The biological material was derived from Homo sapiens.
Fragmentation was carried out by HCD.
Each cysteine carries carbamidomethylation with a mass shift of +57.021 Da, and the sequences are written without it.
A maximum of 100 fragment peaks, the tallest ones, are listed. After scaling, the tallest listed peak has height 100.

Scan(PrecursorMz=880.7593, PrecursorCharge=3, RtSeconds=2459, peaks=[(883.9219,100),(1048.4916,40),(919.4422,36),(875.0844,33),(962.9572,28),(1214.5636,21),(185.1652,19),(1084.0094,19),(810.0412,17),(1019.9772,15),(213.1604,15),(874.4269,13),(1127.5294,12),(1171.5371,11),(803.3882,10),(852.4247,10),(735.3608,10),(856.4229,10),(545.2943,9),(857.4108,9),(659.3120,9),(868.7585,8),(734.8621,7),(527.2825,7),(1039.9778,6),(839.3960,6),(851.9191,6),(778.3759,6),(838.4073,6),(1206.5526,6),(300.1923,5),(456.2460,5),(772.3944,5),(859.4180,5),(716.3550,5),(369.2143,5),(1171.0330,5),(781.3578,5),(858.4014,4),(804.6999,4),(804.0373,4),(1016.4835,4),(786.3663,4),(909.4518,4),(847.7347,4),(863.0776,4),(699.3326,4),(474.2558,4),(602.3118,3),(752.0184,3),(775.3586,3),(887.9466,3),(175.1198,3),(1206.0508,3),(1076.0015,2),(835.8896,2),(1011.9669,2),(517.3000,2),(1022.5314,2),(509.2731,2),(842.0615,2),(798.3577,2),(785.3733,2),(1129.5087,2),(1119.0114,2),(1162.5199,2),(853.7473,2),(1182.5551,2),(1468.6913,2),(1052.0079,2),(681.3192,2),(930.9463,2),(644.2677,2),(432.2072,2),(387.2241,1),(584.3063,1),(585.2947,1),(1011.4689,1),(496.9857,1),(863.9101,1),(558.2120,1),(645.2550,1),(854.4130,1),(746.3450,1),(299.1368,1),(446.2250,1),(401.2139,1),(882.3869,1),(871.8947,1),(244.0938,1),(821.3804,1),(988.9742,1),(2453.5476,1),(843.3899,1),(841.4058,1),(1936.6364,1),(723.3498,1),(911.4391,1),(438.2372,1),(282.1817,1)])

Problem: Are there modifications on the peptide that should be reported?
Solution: The answer is yes: oxidation on M17.

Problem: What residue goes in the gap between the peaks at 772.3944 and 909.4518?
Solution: Peak-to-peak difference 137.0574; matches histidine (H), residue mass 137.0589.

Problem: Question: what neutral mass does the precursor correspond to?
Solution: Computed: 2639.256 Da. Method: (m/z − 1.00728) × 3.

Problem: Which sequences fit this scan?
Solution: VLSSSAGNSAPNSPMAM[Oxidation]LHIGSNPER (0.85); alternatively VLSSSAGNSAPNSPM[Oxidation]AMLHIGSNPER (0.15)
The fragments leave the site open.

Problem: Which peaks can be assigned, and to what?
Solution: y(1) at 175.1198; y(3) at 401.2139; y(6) at 659.3120; y(7) at 772.3944; y(8) at 909.4518; y(9) at 1022.5314; y(10)++ at 585.2947; y(13) at 1468.6913; y(13)++ at 734.8621; y(14)++ at 778.3759; y(16)++ at 883.9219; y(17)++ at 919.4422; y(18)++ at 962.9572; y(20)++ at 1048.4916; y(21)++ at 1084.0094; y(22)++ at 1127.5294; y(23)++ at 1171.0330; y(24)++ at 1214.5636; y(24)+++ at 810.0412; y(25)+++ at 847.7347; b(2) at 213.1604; b(3) at 300.1923; b(4) at 387.2241; b(5) at 474.2558; b(6) at 545.2943; b(7) at 602.3118; b(8) at 716.3550; b(9) at 803.3882; b(10) at 874.4269; b(21)++ at 1019.9772; y(8)-H2O++ at 446.2250; y(16)-CH4SO++ at 851.9191; y(20)-CH4SO++ at 1016.4835; y(20)-NH3++ at 1039.9778; y(21)-CH4SO++ at 1052.0079; y(22)-NH3++ at 1119.0114; y(23)-NH3++ at 1162.5199; y(24)-CH4SO++ at 1182.5551; y(24)-NH3++ at 1206.0508; b(3)-H2O at 282.1817; b(4)-H2O at 369.2143; b(5)-H2O at 456.2460; b(6)-H2O at 527.2825; b(7)-H2O at 584.3063; b(8)-NH3 at 699.3326; b(9)-H2O at 785.3733; b(9)-NH3 at 786.3663; b(10)-H2O at 856.4229; b(10)-NH3 at 857.4108; b(21)-NH3++ at 1011.4689; a(2) at 185.1652; a(6) at 517.3000; prec-CH4SO+++ at 859.4180; prec-NH3+++ at 875.0844; internal PNS at 299.1368; y(13)++ isotope at 735.3608; y(16)-CH4SO++ isotope at 852.4247; b(21)-NH3++ isotope at 1011.9669; y(23)++ isotope at 1171.5371; y(24)-NH3++ isotope at 1206.5526